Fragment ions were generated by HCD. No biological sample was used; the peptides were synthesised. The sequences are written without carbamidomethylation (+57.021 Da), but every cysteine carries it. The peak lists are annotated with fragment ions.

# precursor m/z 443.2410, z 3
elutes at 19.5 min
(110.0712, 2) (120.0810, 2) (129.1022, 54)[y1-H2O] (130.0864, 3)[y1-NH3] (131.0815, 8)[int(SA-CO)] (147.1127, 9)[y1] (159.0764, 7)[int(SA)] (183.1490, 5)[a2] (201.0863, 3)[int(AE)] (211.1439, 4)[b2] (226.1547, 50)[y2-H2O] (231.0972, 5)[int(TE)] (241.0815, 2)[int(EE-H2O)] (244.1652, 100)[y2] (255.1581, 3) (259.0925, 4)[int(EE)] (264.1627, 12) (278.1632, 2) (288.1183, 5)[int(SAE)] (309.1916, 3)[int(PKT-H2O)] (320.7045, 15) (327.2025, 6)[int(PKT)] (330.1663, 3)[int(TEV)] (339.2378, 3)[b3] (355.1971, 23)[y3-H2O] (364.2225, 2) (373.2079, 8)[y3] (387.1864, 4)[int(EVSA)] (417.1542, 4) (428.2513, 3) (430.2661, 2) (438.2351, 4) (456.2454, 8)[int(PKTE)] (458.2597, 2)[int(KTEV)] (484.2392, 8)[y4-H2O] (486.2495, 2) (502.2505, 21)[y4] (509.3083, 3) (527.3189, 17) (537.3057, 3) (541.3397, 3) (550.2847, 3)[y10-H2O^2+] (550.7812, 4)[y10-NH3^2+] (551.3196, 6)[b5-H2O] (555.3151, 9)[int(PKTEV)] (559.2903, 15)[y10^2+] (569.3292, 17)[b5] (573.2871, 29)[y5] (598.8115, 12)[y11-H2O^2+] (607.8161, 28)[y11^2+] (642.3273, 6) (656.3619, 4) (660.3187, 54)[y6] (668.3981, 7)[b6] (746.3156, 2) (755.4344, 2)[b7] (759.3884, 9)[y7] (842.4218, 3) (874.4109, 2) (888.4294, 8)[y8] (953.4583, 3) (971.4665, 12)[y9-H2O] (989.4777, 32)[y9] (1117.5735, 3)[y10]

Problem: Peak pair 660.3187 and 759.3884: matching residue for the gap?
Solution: The gap is 99.0697, which matches valine (V), residue mass 99.0684.

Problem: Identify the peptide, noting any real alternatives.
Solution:
1. LPKTEVSAEEPK (99%)

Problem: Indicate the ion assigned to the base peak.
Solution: The ion at m/z 244.1652 is y2, corresponding to the last 2 residues (PK), charge 1+.